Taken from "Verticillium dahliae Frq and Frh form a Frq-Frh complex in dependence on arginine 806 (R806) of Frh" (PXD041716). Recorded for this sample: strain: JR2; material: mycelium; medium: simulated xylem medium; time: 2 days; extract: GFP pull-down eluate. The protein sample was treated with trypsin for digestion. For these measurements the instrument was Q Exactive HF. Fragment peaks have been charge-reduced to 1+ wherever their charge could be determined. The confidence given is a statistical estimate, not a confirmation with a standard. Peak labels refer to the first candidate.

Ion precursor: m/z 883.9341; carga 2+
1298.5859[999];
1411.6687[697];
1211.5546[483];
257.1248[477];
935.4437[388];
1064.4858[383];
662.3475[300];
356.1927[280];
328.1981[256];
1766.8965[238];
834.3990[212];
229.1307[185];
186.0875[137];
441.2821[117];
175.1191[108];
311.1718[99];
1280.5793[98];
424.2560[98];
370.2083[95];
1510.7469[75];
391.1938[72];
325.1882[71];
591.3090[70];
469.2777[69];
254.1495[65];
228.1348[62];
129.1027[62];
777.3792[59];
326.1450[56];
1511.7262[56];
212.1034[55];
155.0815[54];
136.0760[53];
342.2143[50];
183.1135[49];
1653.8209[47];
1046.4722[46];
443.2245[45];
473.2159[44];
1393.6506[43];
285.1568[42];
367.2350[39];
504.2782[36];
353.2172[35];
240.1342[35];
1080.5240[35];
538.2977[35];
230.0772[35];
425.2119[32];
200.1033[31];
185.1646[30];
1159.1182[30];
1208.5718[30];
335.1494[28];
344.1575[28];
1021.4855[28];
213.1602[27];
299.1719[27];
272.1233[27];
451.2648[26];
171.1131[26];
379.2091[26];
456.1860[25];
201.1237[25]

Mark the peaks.
175.1191 y1, 391.1938 y3, 504.2782 y4, 591.3090 y5, 662.3475 y6, 777.3792 y7, 834.3990 y8, 935.4437 y9, 1064.4858 y10, 1211.5546 y11, 1298.5859 y12, 1411.6687 y13, 1510.7469 y14, 186.0875 b3, 257.1248 b4, 356.1927 b5, 469.2777 b6, 1046.4722 y10-H2O, 1280.5793 y12-H2O, 1393.6506 y13-H2O, 451.2648 b6-H2O, 538.2977 b7-H2O, 229.1307 a4, 328.1981 a5, 441.2821 a6, 171.1131 internal AV, 183.1135 internal LS-H2O, 185.1646 internal VL-CO, 200.1033 internal AGA, 201.1237 internal LS, 213.1602 internal VL, 228.1348 internal GAV, 299.1719 internal AGAV

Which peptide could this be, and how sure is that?
GAGAVLSFETGDASLSER (0.99)

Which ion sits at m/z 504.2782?
For m/z 504.2782, the assignment is y4: the last 4 residues (LSER), charge 1+.

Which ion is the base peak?
m/z 1298.5859 corresponds to y12, i.e. the last 12 residues (SFETGDASLSER), charge 1+.

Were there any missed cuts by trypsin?
Missed sites: 0.